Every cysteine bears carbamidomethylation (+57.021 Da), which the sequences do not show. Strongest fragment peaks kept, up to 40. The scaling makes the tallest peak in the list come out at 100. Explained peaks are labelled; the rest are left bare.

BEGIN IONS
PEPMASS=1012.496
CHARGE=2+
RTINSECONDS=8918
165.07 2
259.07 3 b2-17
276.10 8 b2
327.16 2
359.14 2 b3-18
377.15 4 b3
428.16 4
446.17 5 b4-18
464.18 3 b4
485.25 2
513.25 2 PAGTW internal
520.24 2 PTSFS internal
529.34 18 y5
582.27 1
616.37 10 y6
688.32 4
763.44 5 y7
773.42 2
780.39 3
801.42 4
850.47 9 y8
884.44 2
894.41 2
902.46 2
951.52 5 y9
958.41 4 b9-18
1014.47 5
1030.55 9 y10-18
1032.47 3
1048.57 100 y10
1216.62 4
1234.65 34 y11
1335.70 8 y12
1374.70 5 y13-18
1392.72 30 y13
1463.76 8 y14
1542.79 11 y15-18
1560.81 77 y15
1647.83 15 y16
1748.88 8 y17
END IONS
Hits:
1) M[Oxidation]QTSPAGTWPTSFSPALTK | 0.99
Chemical formula: C90H138N22O29S
Backbone bonds with an ion: 13 of 18
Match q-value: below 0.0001
Source protein: Phosphate carrier protein, putative (BN1205_029620, B9PRN1)
Neutral mass: 2022.977 Da

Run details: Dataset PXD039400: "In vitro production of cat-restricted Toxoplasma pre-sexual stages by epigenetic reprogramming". Organisms in this study: Homo sapiens and Toxoplasma gondii RH. Sample conditions: strain: RH AP2XII-1 mAID / AP2XI-2 mAID; material: infected human foreskin fibroblast cells; genotype: AP2XII-1 and AP2XI-2 conditional double knockdown (auxin-inducible degron); treatment: indole-3-acetic acid (AP2 depletion); time: 48 h; medium: DMEM with 10% fetal bovine serum. Digestion was done with trypsin. The instrument in this experiment was Q Exactive HF.